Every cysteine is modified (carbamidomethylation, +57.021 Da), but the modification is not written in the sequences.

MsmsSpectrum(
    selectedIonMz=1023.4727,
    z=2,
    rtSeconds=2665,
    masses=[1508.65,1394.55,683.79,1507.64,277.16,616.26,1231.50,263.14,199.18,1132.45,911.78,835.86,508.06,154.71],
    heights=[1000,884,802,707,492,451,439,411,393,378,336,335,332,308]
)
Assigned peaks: b_13 M+1 1508.65, b_12 1394.55, b_13 1507.64, b_11++ 616.26, b_11 1231.50, y_2 263.14, b_14++ 835.86
Match: VGDIEFHACSDYIYLLM
Reliability: 90%
Modifications: only the fixed ones
Elemental formula: C93H136N20O28S2
Explained intensity: 58%
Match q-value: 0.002
Neutral mass: 2044.931 Da
Termini: one end was not made by the enzyme
Order not shown by the fragments: V1-D11, L16-M17

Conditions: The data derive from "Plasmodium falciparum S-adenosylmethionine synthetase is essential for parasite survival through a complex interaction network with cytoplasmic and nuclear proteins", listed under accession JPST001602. Conditions of this sample: organism: Plasmodium falciparum; strain: NF54; extract: streptavidin pull-down of biotinylated proteins; method: nanoLC-MS/MS Orbitrap Exploris 480 DDA positive mode. Peptides were generated by digestion with trypsin. MS2 fragmentation method: HCD.